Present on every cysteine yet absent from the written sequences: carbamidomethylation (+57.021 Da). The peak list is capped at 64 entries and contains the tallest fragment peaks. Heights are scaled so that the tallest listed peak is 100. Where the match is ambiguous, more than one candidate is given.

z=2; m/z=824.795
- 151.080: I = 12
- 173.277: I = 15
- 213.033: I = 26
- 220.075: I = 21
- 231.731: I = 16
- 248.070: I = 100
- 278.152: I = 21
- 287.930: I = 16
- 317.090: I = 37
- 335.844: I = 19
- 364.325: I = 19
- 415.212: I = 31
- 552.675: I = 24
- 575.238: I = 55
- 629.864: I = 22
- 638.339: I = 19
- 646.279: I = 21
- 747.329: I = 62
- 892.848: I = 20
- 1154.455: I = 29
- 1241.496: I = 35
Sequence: SCCSDYETACHMK
Probability correct: 99%
Modified residues: only the fixed ones; Theoretical neutral mass: 1647.5786 Da; Intensity explained: 61%; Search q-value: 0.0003; Residues whose order the peaks leave open: S1-C2, D5-E7, M12-K13
Peak assignments: 248.070 is b2+, 747.329 is y6+, 575.238 is y4+, 1241.496 is y10+, 415.212 is y3+, 1154.455 is y9+, 220.075 is a2+, 646.279 is y5+, 278.152 is y2+

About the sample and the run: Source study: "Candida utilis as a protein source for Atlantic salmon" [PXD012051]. Taxon: Salmo salar. The proteins were cleaved with trypsin. Acquisition instrument: Q Exactive.